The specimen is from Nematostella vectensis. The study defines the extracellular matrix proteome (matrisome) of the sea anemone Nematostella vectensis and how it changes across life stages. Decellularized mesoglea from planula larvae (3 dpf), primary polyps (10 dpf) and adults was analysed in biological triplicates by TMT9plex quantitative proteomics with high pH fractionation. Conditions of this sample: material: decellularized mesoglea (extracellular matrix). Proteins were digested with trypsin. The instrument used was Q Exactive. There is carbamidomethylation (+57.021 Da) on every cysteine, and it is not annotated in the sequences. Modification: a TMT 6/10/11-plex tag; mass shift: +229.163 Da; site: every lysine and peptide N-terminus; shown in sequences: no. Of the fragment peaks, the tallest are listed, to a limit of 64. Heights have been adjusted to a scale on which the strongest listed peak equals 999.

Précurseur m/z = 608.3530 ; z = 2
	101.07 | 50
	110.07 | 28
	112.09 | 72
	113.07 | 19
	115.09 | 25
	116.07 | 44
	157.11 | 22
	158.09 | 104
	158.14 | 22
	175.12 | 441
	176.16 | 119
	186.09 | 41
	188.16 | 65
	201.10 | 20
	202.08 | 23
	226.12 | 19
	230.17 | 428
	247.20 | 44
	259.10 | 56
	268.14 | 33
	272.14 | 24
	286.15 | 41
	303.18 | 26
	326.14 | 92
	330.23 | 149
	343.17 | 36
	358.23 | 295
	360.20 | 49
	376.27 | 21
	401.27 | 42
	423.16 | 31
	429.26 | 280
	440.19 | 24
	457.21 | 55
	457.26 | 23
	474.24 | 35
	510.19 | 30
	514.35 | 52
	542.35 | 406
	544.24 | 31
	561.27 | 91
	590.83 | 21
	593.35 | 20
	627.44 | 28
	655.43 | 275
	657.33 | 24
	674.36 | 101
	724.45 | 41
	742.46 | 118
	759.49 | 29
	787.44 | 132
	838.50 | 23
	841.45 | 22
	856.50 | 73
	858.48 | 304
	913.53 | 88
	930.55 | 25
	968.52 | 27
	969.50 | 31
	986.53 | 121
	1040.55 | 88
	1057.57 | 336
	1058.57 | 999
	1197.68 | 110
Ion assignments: 175.12 y1 +R, 303.18 y2 +Q, 360.20 y3 +G, 474.24 y4 +N, 561.27 y5 +S, 674.36 y6 +L, 787.44 y7 +L, 858.48 y8 +A, 358.23 b1 +Q, 429.26 b2 +A, 542.35 b3 +L, 655.43 b4 +L, 742.46 b5 +S, 856.50 b6 +N, 913.53 b7 +G, 157.11 y1-18, 158.09 y1-17, 286.15 y2-17, 343.17 y3-17, 457.21 y4-17, 544.24 y5-17, 272.14 y5-18(2+), 657.33 y6-17, 841.45 y8-17, 724.45 b5-18, 838.50 b6-18, 330.23 a1, 401.27 a2, 514.35 a3, 627.44 a4, 186.09 int GQ, 202.08 int SN, 259.10 int SNG, 101.07 Imm-Q, 112.09 Imm-R-17, 230.17 whole tag
Peptide: QALLSNGQR (0.99)
Modified residues: only the fixed ones
Chemical formula: C48[13C]4H91N16[15N]O16
Precursor error: -1.6 ppm
Explained intensity: 62%
Backbone bonds with an ion: 8 of 8
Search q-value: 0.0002
Protein: AAA+ ATPase domain-containing protein (NEMVEDRAFT_v1g87696, A7RNA9)
Precursor neutral mass: 1214.691 Da
Stretches of unproven order: none